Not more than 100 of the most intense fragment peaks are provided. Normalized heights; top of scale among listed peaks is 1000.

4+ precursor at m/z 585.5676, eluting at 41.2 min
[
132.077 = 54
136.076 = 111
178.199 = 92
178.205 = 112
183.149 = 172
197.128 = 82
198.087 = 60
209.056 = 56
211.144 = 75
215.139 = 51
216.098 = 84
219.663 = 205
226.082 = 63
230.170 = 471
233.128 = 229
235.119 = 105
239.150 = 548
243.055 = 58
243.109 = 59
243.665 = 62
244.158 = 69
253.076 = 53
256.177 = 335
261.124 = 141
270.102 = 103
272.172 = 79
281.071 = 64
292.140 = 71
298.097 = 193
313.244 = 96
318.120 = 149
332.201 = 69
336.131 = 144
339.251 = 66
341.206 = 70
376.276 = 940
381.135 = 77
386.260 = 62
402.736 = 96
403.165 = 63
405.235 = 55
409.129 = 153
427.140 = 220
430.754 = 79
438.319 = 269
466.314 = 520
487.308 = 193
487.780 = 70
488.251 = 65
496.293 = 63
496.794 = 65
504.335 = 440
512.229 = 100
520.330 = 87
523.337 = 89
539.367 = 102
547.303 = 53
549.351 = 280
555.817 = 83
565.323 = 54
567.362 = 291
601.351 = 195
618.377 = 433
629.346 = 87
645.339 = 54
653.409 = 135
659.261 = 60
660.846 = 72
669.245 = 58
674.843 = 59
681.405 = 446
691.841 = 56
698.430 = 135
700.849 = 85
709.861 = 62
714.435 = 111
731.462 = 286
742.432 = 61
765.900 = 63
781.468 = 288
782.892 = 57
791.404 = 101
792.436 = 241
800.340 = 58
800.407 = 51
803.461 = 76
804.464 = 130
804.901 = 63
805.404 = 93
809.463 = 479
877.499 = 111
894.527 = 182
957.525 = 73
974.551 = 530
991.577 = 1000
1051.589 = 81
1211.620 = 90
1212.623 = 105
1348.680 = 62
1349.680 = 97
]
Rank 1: VRPITNQIEC(+57.02)HPYLNQK(+229.16) [99%]
PTMs: carbamidomethylation on C10 and a TMT 6/10/11-plex tag on K17 | Calculated mass: 2338.2419 Da | Error: -0.2 ppm | Intensity explained: 78% | Bond coverage: 13 of 16 | Order taken from the database: V1-R2, P3-I4, I8-E9
Peak identities:
imm Y	136.076
internal-PI-CO	183.149
internal-IT-H2O	197.128
internal-TN-H2O	198.087
internal-PI	211.144
internal-IT	215.139
internal-TN	216.098
tag ion	230.170
internal-PY-CO	233.128
internal-HP	235.119
b2-NH3	239.150
internal-NQ	243.109
y2-NH3++	244.158
b2	256.177
internal-PY	261.124
internal-C(+57.02)H-CO	270.102
internal-C(+57.02)H	298.097
b6-H2O++	332.201
b6++	341.206
y1	376.276
internal-IEC(+57.02)	403.165
b7++	405.235
internal-EC(+57.02)H-H2O	409.129
internal-EC(+57.02)H	427.140
a4	438.319
b4	466.314
y2-NH3	487.308
y6-NH3++	487.780
internal-PYLN	488.251
y6++	496.293
y6++ M+1	496.794
y2	504.335
a5	539.367
b5-H2O	549.351
b5	567.362
y3-NH3	601.351
y3	618.377
a6	653.409
b11++	674.843
b6	681.405
y9-NH3++	700.849
y4-NH3	714.435
y4	731.462
y10++	765.900
a7	781.468
b7-NH3	792.436
b13++	804.901
b13++ M+1	805.404
b7	809.463
y5-NH3	877.499
y5	894.527
y6-NH3	974.551
y6	991.577
b9	1051.589
b10	1211.620
b10 M+1	1212.623
b11	1348.680
b11 M+1	1349.680

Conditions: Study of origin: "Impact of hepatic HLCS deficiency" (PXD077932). The sample was obtained from Mus musculus. Sample conditions: run type: fraction series; material: liver; genotype: Hlcs floxed; time: 24 h fasted; tmt mix: eGFP-injected control and iCre-injected Hlcs liver knockout; fraction: 13. Digestion enzyme: trypsin. MS/MS on Orbitrap Fusion Lumos, fragmentation by HCD.